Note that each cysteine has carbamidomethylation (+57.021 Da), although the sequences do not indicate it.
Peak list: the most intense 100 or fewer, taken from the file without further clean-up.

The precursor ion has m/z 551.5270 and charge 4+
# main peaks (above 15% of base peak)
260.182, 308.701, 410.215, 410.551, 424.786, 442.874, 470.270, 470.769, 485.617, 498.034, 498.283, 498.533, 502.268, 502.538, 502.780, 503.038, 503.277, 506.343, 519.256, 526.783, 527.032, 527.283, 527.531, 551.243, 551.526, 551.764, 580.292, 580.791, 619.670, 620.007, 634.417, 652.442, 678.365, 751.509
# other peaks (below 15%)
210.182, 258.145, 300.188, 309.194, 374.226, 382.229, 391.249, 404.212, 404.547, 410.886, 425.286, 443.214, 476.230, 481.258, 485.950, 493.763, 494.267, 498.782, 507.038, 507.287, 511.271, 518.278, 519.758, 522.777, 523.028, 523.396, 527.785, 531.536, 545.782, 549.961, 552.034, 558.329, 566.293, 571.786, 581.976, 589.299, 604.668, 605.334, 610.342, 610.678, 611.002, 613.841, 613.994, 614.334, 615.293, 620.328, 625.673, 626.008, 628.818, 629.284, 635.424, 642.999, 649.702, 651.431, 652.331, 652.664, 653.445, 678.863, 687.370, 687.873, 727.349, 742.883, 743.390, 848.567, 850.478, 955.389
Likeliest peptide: R[Label:13C(6)]PNK[Label:2H(4)]QEES[Phospho]ES[Phospho]PVER[Label:13C(6)]PLK[Label:2H(4)]
Match confidence: 0.99
Mods: a heavy SILAC label on R1, a SILAC label on K4, phosphorylation on S8, phosphorylation on S10, a heavy SILAC label on R14 and a SILAC label on K17
Theoretical neutral mass: 2202.0726 Da
Error: +2.9 ppm
Explained intensity: 26%
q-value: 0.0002
Protein: SRSF protein kinase 1 (SRPK1, Q96SB4)
Protein positions: 302-318
Taxon: Homo sapiens
Residues whose order the peaks leave open: R1-P2, Q5-E6, E7-S10, R14-K17
Peak labels: 260.18 [b2]; 308.70 [b5-18(2+)]; 309.19 [b5-17(2+)]; 374.23 [b3]; 382.23 [b6(2+)]; 424.79 [y7(2+)]; 425.29 [y7(2+) isotope]; 481.26 [b8-98(2+)]; 506.34 [b4]; 523.40 [y4]; 527.03 [precursor-98(4+)]; 527.28 [precursor-98(4+) isotope]; 527.53 [precursor-98(4+) 2nd isotope]; 527.79 [precursor-98(4+) 3rd isotope]; 545.78 [b9-98(2+)]; 551.53 [precursor(4+)]; 629.28 [b10-98(2+)]; 652.44 [y5]; 653.45 [y5 isotope]; 727.35 [b12-98(2+)]; 751.51 [y6]; 848.57 [y7]

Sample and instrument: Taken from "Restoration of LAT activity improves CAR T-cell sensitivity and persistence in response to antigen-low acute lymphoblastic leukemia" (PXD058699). The analysed material came from Homo sapiens. Experimental condition: strain: Jurkat (CD22BBz CAR clone) co-incubated with NALM6; material: cells; time: 15 min co-incubation; extract: phosphopeptides (TiO2 and Fe-NTA enrichment); fraction: high pH fraction 6. The peptides come from proteins digested with trypsin. The instrument in this experiment was Q Exactive HF-X; ions were fragmented by HCD.